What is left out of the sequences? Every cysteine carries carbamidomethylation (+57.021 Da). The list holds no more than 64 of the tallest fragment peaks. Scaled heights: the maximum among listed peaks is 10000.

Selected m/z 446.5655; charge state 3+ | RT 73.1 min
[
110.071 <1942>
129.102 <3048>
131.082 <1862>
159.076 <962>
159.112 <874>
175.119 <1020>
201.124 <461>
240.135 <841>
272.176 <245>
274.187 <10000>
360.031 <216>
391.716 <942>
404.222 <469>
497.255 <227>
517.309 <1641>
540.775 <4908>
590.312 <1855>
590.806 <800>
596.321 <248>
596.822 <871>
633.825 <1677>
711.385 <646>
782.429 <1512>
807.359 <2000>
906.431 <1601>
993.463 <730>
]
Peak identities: 131.082 (a(2)+), 159.076 (b(2)+), 175.119 (y(1)+), 240.135 (b(3)-H2O+), 274.187 (y(2)+), 497.255 (y(8)++), 540.775 (y(9)++), 590.312 (y(10)++), 633.825 (y(11)++)
Best candidate: ASVSYLRGDDVR (very high, 99%)
Molecular formula: C56H92N18O20
Share of listed intensity explained: 56%
Cleavages seen: 6 of 11
Taxon: Pseudomonas putida
Neutral mass: 1336.675 Da

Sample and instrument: The biological material was derived from Pseudomonas putida KT2440. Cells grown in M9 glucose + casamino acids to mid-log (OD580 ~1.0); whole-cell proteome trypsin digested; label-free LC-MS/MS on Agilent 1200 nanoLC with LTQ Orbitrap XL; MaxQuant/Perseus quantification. Sample conditions: strain: PaW85 (KT2440 isogenic); material: whole cells; genotype: wild type; medium: M9 glucose + casamino acids; time: mid-log phase. Proteins were subjected to digestion with trypsin. MS/MS acquired on LTQ Orbitrap XL.